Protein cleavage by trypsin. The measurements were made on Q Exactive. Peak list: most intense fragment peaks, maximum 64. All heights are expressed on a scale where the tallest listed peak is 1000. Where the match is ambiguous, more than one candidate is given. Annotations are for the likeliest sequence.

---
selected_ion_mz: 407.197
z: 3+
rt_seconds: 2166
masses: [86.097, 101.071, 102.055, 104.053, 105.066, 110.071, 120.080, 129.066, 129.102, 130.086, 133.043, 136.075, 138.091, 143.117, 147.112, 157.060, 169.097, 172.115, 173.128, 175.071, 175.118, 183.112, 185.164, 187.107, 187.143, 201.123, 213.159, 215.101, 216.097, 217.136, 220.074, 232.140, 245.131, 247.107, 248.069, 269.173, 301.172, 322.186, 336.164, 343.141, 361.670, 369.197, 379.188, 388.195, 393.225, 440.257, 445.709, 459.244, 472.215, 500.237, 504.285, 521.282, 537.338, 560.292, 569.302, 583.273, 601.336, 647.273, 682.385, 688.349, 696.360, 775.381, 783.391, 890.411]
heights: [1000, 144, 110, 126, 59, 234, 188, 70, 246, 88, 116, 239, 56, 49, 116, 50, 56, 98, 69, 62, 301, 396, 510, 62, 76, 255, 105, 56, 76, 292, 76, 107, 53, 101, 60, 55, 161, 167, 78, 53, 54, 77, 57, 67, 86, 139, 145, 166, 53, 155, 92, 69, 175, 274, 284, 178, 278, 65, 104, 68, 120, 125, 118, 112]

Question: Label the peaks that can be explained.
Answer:
mz,ion
86.097,immonium L/I
104.053,immonium M
110.071,immonium H
133.043,immonium C(cam)
175.118,y1
185.164,a2
213.159,b2
232.140,y2
369.197,y3
500.237,y4
583.273,y5-64
647.273,y5
696.360,y6-64
783.391,y7-64

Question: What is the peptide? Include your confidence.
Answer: LVC(cam)SLM(ox)MHGR, 98%